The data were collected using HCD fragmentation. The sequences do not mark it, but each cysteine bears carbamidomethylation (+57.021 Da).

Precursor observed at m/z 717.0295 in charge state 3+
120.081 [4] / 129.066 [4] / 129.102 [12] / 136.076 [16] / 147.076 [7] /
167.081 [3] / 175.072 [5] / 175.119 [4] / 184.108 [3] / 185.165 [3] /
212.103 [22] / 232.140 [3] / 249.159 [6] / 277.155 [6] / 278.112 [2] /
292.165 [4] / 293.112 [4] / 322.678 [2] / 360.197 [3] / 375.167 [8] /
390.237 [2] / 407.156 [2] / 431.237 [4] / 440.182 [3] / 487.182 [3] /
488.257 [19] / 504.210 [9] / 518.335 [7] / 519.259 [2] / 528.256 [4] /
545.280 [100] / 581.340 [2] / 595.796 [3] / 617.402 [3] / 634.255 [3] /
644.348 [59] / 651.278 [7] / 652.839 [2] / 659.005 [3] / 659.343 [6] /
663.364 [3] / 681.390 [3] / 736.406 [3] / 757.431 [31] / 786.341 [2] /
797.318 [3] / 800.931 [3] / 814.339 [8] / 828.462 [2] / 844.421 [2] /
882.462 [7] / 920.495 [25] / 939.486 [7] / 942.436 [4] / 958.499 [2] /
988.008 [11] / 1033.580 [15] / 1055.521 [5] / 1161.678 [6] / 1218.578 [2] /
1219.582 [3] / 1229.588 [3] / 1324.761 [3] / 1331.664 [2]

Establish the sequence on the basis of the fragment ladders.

Given a precursor m/z of 717.0295 and a charge of 3+, the neutral mass equals 2148.067 Da.

With water plus a proton (19.018) as the starting point, the y ladder from the C-terminus reads:
y1 175.119: +156.101 = R
y2 232.140: +57.021 = G
y3 360.197: +128.057 = Q
y4 431.237: +71.040 = A
y5 488.257: +57.020 = G
y6 545.280: +57.023 = G
y7 644.348: +99.068 = V
y8 757.431: +113.083 = L/I
y9 920.495: +163.064 = Y
y10 1033.580: +113.085 = L/I
y11 1161.678: +128.098 = K
Remaining mass between the last y ion and MH+: 987.40 = a gap, not read here

b ladder, starting at 1.007 for a proton, read from the N-terminus:
b2 175.072: +174.065 = perhaps S + S
b(n) 1229.588: +1054.516 = a gap, not read here

Joining the ladders at b 175.072 and y 1161.678: 813.33 = a gap, not read here

These singly charged ions give only part of the sequence: [174.065 Da][813.33 Da]KLYLVGGAQGR. L stands for leucine or isoleucine, which have the same mass.

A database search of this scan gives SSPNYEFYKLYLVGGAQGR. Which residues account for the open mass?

Gap 174.065 -> SS (174.064)
Gap 813.33 -> PNYEFY (813.333)
The peptide's calculated mass is 2148.064 Da.

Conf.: almost certain, 99%
Ion assignments:
F immonium: 120.081
internal-GA: 129.066
Y immonium: 136.076
a2: 147.076
b2: 175.072
y1: 175.119
internal-PN-CO: 184.108
internal-PN: 212.103
y2: 232.140
internal-LY-CO: 249.159
internal-LY: 277.155
internal-NY: 278.112
internal-YK: 292.165
internal-YE: 293.112
y7^2+: 322.678
y3: 360.197
internal-PNY: 375.167
internal-LYL: 390.237
internal-NYE: 407.156
y4: 431.237
internal-YEF: 440.182
y5: 488.257
internal-PNYE: 504.210
internal-KLYL: 518.335
y6-NH3: 528.256
y6: 545.280
y11^2+: 581.340
y7: 644.348
internal-PNYEF: 651.278
y17^3+: 659.005
y17^3+ iso1: 659.343
y13^2+: 736.406
y8: 757.431
y14^2+: 800.931
internal-PNYEFY: 814.339
y15^2+: 882.462
y9: 920.495
y16^2+: 939.486
y17^2+: 988.008
y10: 1033.580
y11: 1161.678
b10: 1229.588